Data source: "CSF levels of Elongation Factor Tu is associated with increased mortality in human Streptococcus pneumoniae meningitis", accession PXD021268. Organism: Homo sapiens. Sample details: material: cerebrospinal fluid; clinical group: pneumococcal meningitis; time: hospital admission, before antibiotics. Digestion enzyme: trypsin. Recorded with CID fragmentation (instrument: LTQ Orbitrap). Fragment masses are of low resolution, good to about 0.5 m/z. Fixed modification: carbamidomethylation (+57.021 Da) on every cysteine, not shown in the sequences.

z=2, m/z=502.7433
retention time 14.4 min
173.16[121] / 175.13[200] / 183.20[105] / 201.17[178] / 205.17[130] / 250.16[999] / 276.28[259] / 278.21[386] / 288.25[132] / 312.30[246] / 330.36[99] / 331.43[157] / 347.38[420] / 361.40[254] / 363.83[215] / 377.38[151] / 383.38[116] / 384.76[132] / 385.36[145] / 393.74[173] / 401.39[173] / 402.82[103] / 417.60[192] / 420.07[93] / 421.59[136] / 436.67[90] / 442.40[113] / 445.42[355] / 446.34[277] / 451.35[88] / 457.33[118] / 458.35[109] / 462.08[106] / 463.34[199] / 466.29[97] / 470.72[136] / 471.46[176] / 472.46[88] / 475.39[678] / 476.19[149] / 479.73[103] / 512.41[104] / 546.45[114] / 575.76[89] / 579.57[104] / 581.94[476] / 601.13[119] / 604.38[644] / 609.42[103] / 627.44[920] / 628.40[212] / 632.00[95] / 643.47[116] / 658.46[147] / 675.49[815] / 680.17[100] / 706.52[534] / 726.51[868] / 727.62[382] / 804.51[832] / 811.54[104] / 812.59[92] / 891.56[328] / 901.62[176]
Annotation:
| m/z | ion |
|---|---|
| 173.16 | a(2) |
| 175.13 | y(1) |
| 183.20 | b(2)-H2O |
| 201.17 | b(2) |
| 276.28 | y(2) |
| 312.30 | b(3)-H2O |
| 330.36 | b(3) |
| 347.38 | y(3) |
| 383.38 | b(4)-H2O |
| 401.39 | b(4) |
| 402.82 | y(7)++ |
| 457.33 | y(4)-H2O |
| 475.39 | y(4) |
| 512.41 | b(5)-H2O |
| 604.38 | y(5) |
| 658.46 | b(6) |
| 675.49 | y(6) |
| 804.51 | y(7) |
| 891.56 | y(8) |
Best candidate: LSEAEQATR (prob. 99%)
Formula: C40H69N13O17; Theoretical neutral mass: 1003.4934 Da; Error: -21.3 ppm; Intensity explained: 36%; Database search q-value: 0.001; Protein match: Complement C3 (C3, P01024); Position in protein: 431-439